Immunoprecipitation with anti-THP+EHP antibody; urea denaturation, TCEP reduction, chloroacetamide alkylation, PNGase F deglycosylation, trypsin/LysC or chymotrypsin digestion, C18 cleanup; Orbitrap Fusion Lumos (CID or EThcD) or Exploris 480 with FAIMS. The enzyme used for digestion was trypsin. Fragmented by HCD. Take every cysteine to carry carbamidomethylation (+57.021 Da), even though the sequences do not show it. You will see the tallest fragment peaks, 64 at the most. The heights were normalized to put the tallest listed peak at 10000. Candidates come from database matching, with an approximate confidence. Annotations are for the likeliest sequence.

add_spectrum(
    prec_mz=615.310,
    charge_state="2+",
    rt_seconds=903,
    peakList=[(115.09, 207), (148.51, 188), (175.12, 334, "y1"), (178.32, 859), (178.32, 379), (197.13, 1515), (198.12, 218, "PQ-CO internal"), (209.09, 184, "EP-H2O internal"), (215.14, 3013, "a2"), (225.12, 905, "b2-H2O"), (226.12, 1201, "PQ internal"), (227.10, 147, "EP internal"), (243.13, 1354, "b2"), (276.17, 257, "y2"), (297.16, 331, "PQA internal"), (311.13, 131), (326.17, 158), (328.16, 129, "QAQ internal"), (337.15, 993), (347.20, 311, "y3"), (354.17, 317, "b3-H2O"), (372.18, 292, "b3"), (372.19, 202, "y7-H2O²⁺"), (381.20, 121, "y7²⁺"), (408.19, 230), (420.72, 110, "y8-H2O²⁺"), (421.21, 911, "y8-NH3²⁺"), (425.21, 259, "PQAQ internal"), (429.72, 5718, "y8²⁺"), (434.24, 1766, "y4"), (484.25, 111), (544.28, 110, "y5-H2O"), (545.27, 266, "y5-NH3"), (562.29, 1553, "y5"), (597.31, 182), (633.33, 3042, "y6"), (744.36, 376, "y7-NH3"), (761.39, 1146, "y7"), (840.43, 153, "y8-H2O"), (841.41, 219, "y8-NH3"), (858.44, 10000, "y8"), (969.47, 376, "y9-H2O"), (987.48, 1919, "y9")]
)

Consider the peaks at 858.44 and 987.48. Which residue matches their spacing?
A gap of 129.04 fits glutamate (E), residue mass 129.04.

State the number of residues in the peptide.
Residues: 11.

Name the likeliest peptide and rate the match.
EIEPQAQSATR - high, 99%

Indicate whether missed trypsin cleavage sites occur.
The peptide contains none.

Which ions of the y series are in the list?
y1, y2, y3, y4, y5, y6, y7, y8 and y9.

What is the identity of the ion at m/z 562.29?
At m/z 562.29 the ion is y5, which denotes the last 5 residues (QSATR), charge 1+.